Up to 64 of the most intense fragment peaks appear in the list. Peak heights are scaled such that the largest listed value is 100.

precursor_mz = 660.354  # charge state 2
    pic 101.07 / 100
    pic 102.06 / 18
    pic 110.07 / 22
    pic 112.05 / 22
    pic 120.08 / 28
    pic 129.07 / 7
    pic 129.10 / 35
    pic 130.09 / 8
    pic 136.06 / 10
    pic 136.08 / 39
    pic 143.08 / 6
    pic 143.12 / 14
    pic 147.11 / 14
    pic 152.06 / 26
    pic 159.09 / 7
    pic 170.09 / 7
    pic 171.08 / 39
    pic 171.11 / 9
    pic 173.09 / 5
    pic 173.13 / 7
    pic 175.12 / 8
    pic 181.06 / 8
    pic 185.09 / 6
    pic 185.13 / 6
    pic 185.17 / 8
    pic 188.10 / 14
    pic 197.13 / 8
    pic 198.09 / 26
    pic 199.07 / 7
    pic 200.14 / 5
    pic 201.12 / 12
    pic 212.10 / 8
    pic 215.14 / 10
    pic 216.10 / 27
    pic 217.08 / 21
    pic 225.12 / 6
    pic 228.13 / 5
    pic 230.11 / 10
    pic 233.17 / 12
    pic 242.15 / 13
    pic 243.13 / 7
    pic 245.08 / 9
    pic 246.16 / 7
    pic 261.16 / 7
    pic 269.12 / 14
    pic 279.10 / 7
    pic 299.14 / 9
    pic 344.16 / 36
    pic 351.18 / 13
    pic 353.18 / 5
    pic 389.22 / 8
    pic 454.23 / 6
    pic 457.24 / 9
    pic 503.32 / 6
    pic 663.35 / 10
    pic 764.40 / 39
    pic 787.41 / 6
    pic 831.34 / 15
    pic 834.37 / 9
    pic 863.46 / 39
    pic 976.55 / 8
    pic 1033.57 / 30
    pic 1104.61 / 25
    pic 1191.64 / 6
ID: [Carbamidomethyl]-ASAGLVTC[Carbamidomethyl]GSVLK - 0.85
Mods: carbamidomethylation on the N-terminus and carbamidomethylation on C8; Elemental formula: C55H98N16O19S; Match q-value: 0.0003; Taxon: Mus musculus; Order taken from the database: G9-L12
Fragment assignments:
    pic 101.07 / 100 a(1)
    pic 102.06 / 18 ?
    pic 110.07 / 22 ?
    pic 112.05 / 22 ?
    pic 120.08 / 28 ?
    pic 129.07 / 7 b(1)
    pic 129.10 / 35 y(1)-H2O
    pic 130.09 / 8 y(1)-NH3
    pic 136.06 / 10 ?
    pic 136.08 / 39 ?
    pic 143.08 / 6 ?
    pic 143.12 / 14 internal GL-CO
    pic 147.11 / 14 y(1)
    pic 152.06 / 26 ?
    pic 159.09 / 7 ?
    pic 170.09 / 7 ?
    pic 171.08 / 39 ?
    pic 171.11 / 9 internal GL
    pic 173.09 / 5 ?
    pic 173.13 / 7 internal VT-CO
    pic 175.12 / 8 ?
    pic 181.06 / 8 ?
    pic 185.09 / 6 ?
    pic 185.13 / 6 ?
    pic 185.17 / 8 ?
    pic 188.10 / 14 a(2)
    pic 197.13 / 8 ?
    pic 198.09 / 26 b(2)-H2O
    pic 199.07 / 7 ?
    pic 200.14 / 5 ?
    pic 201.12 / 12 internal VT
    pic 212.10 / 8 ?
    pic 215.14 / 10 ?
    pic 216.10 / 27 b(2)
    pic 217.08 / 21 ?
    pic 225.12 / 6 ?
    pic 228.13 / 5 ?
    pic 230.11 / 10 ?
    pic 233.17 / 12 ?
    pic 242.15 / 13 internal AGL
    pic 243.13 / 7 ?
    pic 245.08 / 9 ?
    pic 246.16 / 7 ?
    pic 261.16 / 7 ?
    pic 269.12 / 14 b(3)-H2O
    pic 279.10 / 7 ?
    pic 299.14 / 9 ?
    pic 344.16 / 36 b(4)
    pic 351.18 / 13 ?
    pic 353.18 / 5 ?
    pic 389.22 / 8 ?
    pic 454.23 / 6 ?
    pic 457.24 / 9 b(5)
    pic 503.32 / 6 y(5)
    pic 663.35 / 10 y(6)
    pic 764.40 / 39 y(7)
    pic 787.41 / 6 ?
    pic 831.34 / 15 ?
    pic 834.37 / 9 ?
    pic 863.46 / 39 y(8)
    pic 976.55 / 8 y(9)
    pic 1033.57 / 30 y(10)
    pic 1104.61 / 25 y(11)
    pic 1191.64 / 6 y(12)

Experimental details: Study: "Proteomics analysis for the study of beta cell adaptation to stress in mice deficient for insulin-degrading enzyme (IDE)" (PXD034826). The sample was obtained from Mus musculus. The sample: strain: NOD; material: pancreatic islets. Digested with trypsin. Analysis was carried out on timsTOF. Charge deconvolution was applied to those fragments whose charge was readable.